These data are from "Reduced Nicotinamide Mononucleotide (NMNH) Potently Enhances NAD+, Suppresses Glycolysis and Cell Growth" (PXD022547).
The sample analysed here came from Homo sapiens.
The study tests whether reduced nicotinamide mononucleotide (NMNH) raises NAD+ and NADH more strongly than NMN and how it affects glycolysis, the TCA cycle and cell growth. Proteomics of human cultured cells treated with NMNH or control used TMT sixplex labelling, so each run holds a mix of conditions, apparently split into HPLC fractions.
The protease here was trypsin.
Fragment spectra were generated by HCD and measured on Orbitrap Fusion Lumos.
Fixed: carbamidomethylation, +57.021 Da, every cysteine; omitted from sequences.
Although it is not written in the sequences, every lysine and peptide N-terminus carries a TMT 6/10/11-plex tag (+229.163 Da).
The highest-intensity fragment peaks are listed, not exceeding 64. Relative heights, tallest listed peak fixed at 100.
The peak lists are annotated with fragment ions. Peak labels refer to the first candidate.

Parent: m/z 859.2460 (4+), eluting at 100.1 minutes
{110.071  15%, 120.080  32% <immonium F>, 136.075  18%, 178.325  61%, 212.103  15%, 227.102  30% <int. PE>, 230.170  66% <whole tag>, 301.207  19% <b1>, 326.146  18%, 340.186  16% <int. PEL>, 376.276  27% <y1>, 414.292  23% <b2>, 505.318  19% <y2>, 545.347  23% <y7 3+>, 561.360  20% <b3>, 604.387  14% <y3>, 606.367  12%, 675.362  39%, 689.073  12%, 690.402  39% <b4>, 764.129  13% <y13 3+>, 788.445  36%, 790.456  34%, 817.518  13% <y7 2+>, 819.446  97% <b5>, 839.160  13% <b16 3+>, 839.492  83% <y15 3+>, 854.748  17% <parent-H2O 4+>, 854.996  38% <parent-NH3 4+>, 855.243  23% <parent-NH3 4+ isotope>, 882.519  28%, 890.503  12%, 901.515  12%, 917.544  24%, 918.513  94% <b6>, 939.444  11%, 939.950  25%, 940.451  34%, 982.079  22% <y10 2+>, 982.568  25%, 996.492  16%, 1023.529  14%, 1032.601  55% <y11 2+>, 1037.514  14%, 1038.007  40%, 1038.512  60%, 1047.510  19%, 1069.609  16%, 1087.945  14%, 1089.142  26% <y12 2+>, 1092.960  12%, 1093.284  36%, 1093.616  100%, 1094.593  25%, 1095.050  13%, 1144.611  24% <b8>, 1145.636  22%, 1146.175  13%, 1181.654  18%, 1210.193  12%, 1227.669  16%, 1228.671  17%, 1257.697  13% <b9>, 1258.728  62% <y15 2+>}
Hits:
* ALFEEVPELLTEAEKKEWVEK (very strong, 99%)
Modified residues: only the fixed ones
Calculated monoisotopic mass: 3432.9567 Da
Share of listed intensity explained: 50%
Cleavages seen: 15 of 20
Source protein: Bifunctional purine biosynthesis protein ATIC (ATIC, P31939)
Species: Homo sapiens
Residues the ladder does not order: P7-E8, E12-E14, E17-W18